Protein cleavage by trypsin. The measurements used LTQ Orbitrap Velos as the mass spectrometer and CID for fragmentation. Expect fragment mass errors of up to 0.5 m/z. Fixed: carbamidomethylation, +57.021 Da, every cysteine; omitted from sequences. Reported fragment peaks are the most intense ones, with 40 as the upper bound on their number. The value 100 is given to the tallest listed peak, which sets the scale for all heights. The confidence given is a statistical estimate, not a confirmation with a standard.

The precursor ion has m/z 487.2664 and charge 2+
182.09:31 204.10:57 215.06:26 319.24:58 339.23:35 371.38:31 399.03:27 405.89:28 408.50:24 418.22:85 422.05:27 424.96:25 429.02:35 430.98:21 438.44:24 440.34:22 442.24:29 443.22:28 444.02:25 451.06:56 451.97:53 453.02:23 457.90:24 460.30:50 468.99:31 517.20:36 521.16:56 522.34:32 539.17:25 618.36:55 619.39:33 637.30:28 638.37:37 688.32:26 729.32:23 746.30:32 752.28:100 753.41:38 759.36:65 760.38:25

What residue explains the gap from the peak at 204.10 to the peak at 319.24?
Gap of 115.14 observed, consistent with residue mass 115.03 for aspartate (D).

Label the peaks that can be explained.
y(2) 204.10, y(3) 319.24, y(4) 418.22, y(5) 517.20, y(6) 618.36, y(7) 746.30, y(7)-NH3 729.32, b(3)-NH3 339.23, b(4)-NH3 440.34, b(5)-NH3 539.17, b(6)-H2O 637.30

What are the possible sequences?
QVQTVVDGK
Reliability: high